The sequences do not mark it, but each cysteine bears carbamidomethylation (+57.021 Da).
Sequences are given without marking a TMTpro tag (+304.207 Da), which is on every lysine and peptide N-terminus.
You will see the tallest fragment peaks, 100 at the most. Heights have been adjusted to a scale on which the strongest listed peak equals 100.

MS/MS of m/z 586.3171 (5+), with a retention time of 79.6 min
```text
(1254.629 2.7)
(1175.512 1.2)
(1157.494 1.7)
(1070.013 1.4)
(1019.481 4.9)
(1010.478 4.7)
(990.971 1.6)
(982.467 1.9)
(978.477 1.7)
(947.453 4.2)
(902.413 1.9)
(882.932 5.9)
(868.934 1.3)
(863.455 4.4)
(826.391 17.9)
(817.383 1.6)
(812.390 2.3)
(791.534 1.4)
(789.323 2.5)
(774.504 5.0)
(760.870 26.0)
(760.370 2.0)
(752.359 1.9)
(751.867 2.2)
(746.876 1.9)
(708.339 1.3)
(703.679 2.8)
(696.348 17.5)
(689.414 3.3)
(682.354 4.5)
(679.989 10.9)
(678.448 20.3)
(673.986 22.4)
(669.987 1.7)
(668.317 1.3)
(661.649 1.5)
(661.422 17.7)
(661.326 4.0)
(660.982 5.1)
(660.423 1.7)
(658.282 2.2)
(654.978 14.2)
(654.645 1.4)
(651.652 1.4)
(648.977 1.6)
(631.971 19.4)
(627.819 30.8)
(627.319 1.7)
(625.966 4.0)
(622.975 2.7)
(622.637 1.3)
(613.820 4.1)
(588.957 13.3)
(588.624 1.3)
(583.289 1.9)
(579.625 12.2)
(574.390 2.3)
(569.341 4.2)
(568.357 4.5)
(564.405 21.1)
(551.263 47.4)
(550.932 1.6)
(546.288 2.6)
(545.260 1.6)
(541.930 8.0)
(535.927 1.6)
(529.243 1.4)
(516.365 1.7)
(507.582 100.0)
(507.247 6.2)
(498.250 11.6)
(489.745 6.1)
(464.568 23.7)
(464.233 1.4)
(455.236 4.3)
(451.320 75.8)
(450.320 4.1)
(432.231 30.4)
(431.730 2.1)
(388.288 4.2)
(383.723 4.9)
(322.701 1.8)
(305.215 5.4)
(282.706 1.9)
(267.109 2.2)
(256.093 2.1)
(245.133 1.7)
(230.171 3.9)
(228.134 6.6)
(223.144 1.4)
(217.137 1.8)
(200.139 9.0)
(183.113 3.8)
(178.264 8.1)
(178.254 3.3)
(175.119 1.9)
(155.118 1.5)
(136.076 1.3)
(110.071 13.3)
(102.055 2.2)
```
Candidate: TREGN(deam)DLYHEMIESGVINLK (prob. 95%)
Mods: deamidation on N5
Calculated mass: 2926.5356 Da
Precursor error: +4.6 ppm
Backbone bonds with an ion: 15 of 19
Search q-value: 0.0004
Protein: ATP synthase F(1) complex catalytic subunit beta, mitochondrial (Atp5f1b, P56480)
Identified fragments:
imm(E)	102.055
imm(H)	110.071
imm(Y)	136.076
int IN-CO	200.139
int MI-CO	217.137
int IN	228.134
int MI	245.133
int HE	267.109
y2^2	282.706
whole tag	305.215
b5^2	432.231
y1	451.320
b9^3	464.568
b6^2	489.745
b10^3	507.582
int DLYH	529.243
b7^2	546.288
b11^3	551.263
y2	564.405
b12^3	588.957
b8^2	627.819
b13^3	631.971
b14^3	660.982
y3-NH3	661.422
y3	678.448
b15^3	679.989
b9^2	696.348
b10-H2O^2	751.867
b10-NH3^2	752.359
b10^2	760.870
y4-NH3	774.504
y4	791.534
b11-H2O^2	817.383
b11^2	826.391
b5	863.455
b12^2	882.932
b13^2	947.453
b6	978.477
b14^2	990.971
b15-H2O^2	1010.478
b15^2	1019.481
b8	1254.629

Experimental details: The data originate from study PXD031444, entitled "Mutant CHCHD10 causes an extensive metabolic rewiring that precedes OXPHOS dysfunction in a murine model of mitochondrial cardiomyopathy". The biological material was derived from Mus musculus. Conditions of this sample: material: heart. The protease here was trypsin. Acquired on Orbitrap Fusion Lumos with HCD.